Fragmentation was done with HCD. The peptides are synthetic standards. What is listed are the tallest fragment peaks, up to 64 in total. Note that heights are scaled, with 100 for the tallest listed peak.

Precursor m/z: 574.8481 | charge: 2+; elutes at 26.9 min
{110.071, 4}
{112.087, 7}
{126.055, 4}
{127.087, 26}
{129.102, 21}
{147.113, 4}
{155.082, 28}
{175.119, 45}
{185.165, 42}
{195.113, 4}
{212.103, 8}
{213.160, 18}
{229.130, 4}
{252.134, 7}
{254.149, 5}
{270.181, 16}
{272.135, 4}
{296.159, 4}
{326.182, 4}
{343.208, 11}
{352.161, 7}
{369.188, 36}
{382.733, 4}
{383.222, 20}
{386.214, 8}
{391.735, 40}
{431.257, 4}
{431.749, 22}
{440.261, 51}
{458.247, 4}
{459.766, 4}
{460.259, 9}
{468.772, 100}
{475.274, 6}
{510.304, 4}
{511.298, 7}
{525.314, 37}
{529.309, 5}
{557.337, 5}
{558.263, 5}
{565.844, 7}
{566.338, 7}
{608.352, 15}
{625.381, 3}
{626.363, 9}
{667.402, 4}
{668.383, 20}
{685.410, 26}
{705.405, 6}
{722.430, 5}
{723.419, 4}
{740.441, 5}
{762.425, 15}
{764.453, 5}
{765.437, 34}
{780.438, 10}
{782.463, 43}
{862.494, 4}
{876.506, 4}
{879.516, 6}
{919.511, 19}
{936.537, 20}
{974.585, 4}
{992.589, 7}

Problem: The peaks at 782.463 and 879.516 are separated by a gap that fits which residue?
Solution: Between the peaks lies a gap of 97.053, matching proline (P), for which the residue mass is 97.053.

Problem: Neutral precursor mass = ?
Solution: Neutral mass = 2 × (m/z − 1.00728) = 1147.682 Da.

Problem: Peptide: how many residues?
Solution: It has 11 residues.

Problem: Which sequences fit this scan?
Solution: VLGPPPLSGRR (firm)

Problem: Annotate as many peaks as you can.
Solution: 112.087 [immonium R-NH3]; 127.087 [GP-CO internal]; 155.082 [GP internal]; 175.119 [y1]; 185.165 [a2]; 195.113 [PP internal]; 213.160 [b2]; 252.134 [GPP internal]; 270.181 [b3]; 343.208 [y6^2]; 382.733 [y7-H2O^2]; 383.222 [y7-NH3^2]; 391.735 [y7^2]; 431.257 [y8-H2O^2]; 431.749 [y8-NH3^2]; 440.261 [y8^2]; 458.247 [y4-NH3]; 459.766 [y9-H2O^2]; 460.259 [y9-NH3^2]; 468.772 [y9^2]; 475.274 [y4]; 511.298 [PLSGR internal]; 525.314 [y10^2]; 565.844 [p-H2O^2]; 566.338 [p-NH3^2]; 608.352 [PPLSGR internal]; 667.402 [y6-H2O]; 668.383 [y6-NH3]; 685.410 [y6]; 764.453 [y7-H2O]; 765.437 [y7-NH3]; 782.463 [y7]; 862.494 [y8-NH3]; 879.516 [y8]; 919.511 [y9-NH3]; 936.537 [y9]; 974.585 [b10]

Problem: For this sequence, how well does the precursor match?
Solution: Theory gives m/z 574.8486; the error is then -0.8 ppm.

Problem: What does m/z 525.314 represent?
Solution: At m/z 525.314: y10^2, corresponding to the last 10 residues (LGPPPLSGRR), charge 2+.